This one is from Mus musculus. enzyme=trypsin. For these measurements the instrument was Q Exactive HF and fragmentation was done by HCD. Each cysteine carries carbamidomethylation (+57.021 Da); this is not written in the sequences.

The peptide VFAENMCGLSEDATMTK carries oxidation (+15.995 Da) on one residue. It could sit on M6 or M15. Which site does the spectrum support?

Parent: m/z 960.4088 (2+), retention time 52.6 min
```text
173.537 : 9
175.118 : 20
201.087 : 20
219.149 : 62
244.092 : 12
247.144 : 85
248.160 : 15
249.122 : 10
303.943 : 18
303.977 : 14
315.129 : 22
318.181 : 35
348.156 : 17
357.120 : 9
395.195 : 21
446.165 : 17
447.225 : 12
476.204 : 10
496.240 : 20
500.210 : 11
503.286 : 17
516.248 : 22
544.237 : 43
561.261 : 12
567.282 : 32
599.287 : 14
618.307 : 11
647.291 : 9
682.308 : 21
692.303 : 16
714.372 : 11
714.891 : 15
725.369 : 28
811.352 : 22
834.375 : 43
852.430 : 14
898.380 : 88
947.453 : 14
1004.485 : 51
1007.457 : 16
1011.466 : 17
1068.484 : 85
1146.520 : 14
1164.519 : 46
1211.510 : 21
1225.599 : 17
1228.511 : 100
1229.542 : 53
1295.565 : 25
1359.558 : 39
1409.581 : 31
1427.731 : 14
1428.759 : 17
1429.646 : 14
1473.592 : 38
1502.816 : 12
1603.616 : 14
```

Placement on M15 fits y8 at 898.380, y10 at 1068.484 and y11 at 1228.511; placement on M6 does not. Modified at M15: VFAENMCGLSEDATM[Oxidation]TK.

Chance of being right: 99%
Annotation: 248.160 -> y2; 395.195 -> y3; 496.240 -> y4; 567.282 -> y5; 682.308 -> y6; 811.352 -> y7; 898.380 -> y8; 1011.466 -> y9; 1068.484 -> y10; 1228.511 -> y11; 1359.558 -> y12; 1473.592 -> y13; 247.144 -> b2; 318.181 -> b3; 447.225 -> b4; 561.261 -> b5; 692.303 -> b6; 618.307 -> y6-CH4SO; 1004.485 -> y10-CH4SO; 1164.519 -> y11-CH4SO; 1295.565 -> y12-CH4SO; 544.237 -> b5-NH3; 219.149 -> a2; 201.087 -> internal AE; 244.092 -> internal EN; 315.129 -> internal AEN; 348.156 -> internal FAE